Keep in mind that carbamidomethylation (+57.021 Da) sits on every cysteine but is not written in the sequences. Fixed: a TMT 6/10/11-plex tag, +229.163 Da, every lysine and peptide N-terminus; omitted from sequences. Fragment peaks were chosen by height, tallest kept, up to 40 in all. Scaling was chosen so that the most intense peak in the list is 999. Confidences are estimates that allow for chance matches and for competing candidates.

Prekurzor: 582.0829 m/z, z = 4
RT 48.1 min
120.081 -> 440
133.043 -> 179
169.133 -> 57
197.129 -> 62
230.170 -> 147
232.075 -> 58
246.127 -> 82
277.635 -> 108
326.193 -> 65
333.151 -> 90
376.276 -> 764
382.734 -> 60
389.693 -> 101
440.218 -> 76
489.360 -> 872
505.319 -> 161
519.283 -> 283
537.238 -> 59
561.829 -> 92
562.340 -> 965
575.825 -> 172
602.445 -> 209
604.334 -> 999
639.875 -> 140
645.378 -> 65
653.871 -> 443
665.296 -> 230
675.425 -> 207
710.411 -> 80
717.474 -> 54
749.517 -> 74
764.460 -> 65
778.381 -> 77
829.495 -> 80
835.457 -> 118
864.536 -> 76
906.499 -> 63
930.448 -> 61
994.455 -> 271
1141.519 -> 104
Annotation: 133.04: C(cam) immonium; 230.17: intact tag; 232.08: int AC; 326.19: b4^2; 376.28: y1; 382.73: b5^2; 505.32: y2; 519.28: b8^2; 562.34: y3; 575.83: b9^2; 604.33: b10^2; 653.87: b11^2; 675.43: y4; 710.41: b12^2; 764.46: b5; 835.46: y5; 906.50: y6
Peptide call: VNHALSEGLGVIACIGEK
Probability correct: 99%
Elemental formula: C96[13C]8H175N25[15N]2O30S
Monoisotopic mass: 2324.2928 Da
Error: +4.2 ppm
Intensity explained: 58%
Backbone bonds with an ion: 12 of 17
Measured neutral mass: 2324.302 Da

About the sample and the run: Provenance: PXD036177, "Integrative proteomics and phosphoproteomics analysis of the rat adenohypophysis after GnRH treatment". In terms of species, the sample is from Rattus norvegicus. Sample details: material: adenohypophysis; multiplexed conditions: negative control and GnRH (gonadorelin) treated. Protease used: trypsin. Setup: Q Exactive HF, HCD.